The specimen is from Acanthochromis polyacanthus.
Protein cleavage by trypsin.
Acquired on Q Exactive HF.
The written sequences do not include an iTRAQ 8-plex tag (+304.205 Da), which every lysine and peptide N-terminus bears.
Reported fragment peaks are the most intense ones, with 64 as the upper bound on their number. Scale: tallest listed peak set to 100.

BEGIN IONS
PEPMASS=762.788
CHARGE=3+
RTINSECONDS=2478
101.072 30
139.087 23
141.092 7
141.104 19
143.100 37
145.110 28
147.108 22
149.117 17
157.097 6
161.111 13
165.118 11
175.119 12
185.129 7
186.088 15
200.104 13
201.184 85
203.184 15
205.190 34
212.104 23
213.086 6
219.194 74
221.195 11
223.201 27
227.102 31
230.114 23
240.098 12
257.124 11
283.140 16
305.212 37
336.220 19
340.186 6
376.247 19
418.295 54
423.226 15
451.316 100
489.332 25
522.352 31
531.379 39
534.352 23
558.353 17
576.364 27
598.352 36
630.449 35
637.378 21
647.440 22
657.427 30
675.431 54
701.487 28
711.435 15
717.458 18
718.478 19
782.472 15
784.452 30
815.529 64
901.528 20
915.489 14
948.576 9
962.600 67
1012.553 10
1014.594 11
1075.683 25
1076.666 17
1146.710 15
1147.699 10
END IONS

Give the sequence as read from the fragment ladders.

Precursor at m/z 762.788 and 3+, hence neutral mass 2285.342 Da.

y series | from C-terminus | start H2O + H+ (19.018):
y1 451.316: +432.298 = K(+304.21)
y2 598.352: +147.036 = M(+15.99)
y3 711.435: +113.083 = L/I
y4 782.472: +71.037 = A
y6 1012.553: +230.081 = a gap that may be E + T (this step gives no order)
Delta (MH+ - last y): 1273.80 = a gap of unknown composition

b ions read from the N-terminal end; the starting point is a proton (1.007):
b1 418.295: +417.288 = L/I with the terminal +304.21
b2 531.379: +113.084 = L/I
b3 630.449: +99.070 = V
b4 701.487: +71.038 = A
b5 815.529: +114.042 = N
b6 962.600: +147.071 = F
b7 1075.683: +113.083 = L/I
b8 1146.710: +71.027 = A

The complement of y 1012.553 lies 128.09 from b 1146.710: Q

Partial sequence: LLVANFLAQ[230.081 Da]ALM(ox)K. Any L could be I.

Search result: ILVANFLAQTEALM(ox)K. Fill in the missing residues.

230.081 Da is TE, whose residues add up to 230.090.
The peptide's calculated mass is 2285.328 Da.

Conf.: 90%
Interpreted peaks: 101.072 imm. Q; 305.212 intact tag; 418.295 b1; 451.316 y1; 531.379 b2; 534.352 y2-CH4SO; 598.352 y2; 630.449 b3; 647.440 y3-CH4SO; 701.487 b4; 711.435 y3; 718.478 y4-CH4SO; 782.472 y4; 815.529 b5; 962.600 b6; 1012.553 y6; 1075.683 b7; 1146.710 b8